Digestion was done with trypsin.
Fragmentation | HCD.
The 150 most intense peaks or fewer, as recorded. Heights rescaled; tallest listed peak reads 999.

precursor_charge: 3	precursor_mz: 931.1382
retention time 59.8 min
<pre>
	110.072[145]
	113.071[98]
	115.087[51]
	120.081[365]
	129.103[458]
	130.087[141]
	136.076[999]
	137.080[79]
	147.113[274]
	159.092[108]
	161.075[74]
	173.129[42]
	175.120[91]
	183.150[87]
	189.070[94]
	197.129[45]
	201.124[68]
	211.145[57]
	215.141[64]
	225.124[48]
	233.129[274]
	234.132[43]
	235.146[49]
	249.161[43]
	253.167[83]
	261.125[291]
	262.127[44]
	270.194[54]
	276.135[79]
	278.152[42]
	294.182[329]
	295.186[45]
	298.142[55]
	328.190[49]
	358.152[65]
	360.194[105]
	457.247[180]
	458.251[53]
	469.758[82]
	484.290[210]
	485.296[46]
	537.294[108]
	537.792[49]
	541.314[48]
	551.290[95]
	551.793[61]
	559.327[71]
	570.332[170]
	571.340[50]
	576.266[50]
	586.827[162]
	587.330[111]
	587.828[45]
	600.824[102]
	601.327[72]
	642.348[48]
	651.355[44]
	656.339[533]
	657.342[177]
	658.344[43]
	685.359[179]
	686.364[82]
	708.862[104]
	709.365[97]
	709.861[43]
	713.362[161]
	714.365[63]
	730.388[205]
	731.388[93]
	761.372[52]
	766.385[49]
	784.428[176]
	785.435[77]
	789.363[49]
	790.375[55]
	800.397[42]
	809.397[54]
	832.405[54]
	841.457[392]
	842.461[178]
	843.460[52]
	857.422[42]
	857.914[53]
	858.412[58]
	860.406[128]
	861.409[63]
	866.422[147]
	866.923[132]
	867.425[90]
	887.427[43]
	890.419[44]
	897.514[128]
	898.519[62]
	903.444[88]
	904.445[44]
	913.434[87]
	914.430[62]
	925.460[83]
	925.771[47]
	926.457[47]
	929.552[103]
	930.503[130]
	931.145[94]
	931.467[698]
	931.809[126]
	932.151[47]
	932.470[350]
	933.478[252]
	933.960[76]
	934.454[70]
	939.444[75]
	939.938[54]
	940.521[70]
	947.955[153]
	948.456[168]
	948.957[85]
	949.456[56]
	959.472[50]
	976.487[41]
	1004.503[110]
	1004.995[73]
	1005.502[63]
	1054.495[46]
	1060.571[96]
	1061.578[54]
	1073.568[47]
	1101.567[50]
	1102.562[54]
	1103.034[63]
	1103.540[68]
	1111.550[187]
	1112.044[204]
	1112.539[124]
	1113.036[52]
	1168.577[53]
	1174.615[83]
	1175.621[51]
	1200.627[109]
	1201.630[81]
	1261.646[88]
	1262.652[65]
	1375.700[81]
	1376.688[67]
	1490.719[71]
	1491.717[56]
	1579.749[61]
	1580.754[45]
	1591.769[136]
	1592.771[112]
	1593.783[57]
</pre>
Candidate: LRVDGN(+0.98)GKPYVTDNSNYIVDLYFK (secure)
Modifications: deamidation on N6
Theoretical neutral mass: 2790.3865 Da
Bonds covered: 21 of 23
Measured neutral mass: 2790.393 Da
Residues whose order the peaks leave open: L1-R2, V3-D4
Assigned peaks: 120.08 = immonium F, 129.10 = y(1)-H2O, 130.09 = y(1)-NH3, 136.08 = immonium Y, 137.08 = immonium Y isotope, 147.11 = y(1), 173.13 = VT-CO internal, 201.12 = VT internal, 233.13 = PY-CO internal, 234.13 = PY-CO internal isotope, 253.17 = b(2)-NH3, 261.13 = PY internal, 262.13 = PY internal isotope, 270.19 = b(2), 294.18 = y(2), 295.19 = y(2) isotope, 328.19 = IVD internal, 360.19 = PYV internal, 457.25 = y(3), 458.25 = y(3) isotope, 469.76 = b(9) 2+, 484.29 = b(4), 485.30 = b(4) isotope, 541.31 = b(5), 551.29 = b(10) 2+, 551.79 = b(10) 2+ isotope, 570.33 = y(4), 571.34 = y(4) isotope, 576.27 = PYVTD internal, 600.82 = b(11) 2+, 601.33 = b(11) 2+ isotope, 642.35 = b(12)-H2O 2+, 651.36 = b(12) 2+, 656.34 = b(6), 657.34 = b(6) isotope, 658.34 = b(6) 2nd isotope, 685.36 = y(5), 686.36 = y(5) isotope, 708.86 = b(13) 2+, 709.37 = b(13) 2+ isotope, 709.86 = b(13) 2+ 2nd isotope, 713.36 = b(7), 714.37 = b(7) isotope, 784.43 = y(6), 785.44 = y(6) isotope, 800.40 = b(15)-H2O 2+, 809.40 = b(15) 2+, 841.46 = b(8), 842.46 = b(8) isotope, 843.46 = b(8) 2nd isotope, 857.42 = b(16)-H2O 2+, 857.91 = b(16)-NH3 2+, 858.41 = b(16)-NH3 2+ isotope, 866.42 = b(16) 2+, 866.92 = b(16) 2+ isotope, 867.43 = b(16) 2+ 2nd isotope, 897.51 = y(7), 898.52 = y(7) isotope, 925.46 = prec-NH3 3+, 931.15 = prec 3+, 939.44 = b(17)-NH3 2+, 939.94 = b(17)-NH3 2+ isotope, 947.96 = b(17) 2+, 948.46 = b(17) 2+ isotope, 948.96 = b(17) 2+ 2nd isotope, 949.46 = b(17) 2+ 3rd isotope, 1004.50 = b(18) 2+, 1060.57 = y(8), 1061.58 = y(8) isotope, 1101.57 = b(10), 1102.56 = b(10) isotope, 1103.03 = b(20)-NH3 2+, 1103.54 = b(20)-NH3 2+ isotope, 1111.55 = b(20) 2+, 1112.04 = b(20) 2+ isotope, 1112.54 = b(20) 2+ 2nd isotope, 1113.04 = b(20) 2+ 3rd isotope, 1174.62 = y(9), 1175.62 = y(9) isotope, 1261.65 = y(10), 1262.65 = y(10) isotope, 1375.70 = y(11), 1490.72 = y(12), 1491.72 = y(12) isotope, 1591.77 = y(13), 1592.77 = y(13) isotope, 1593.78 = y(13) 2nd isotope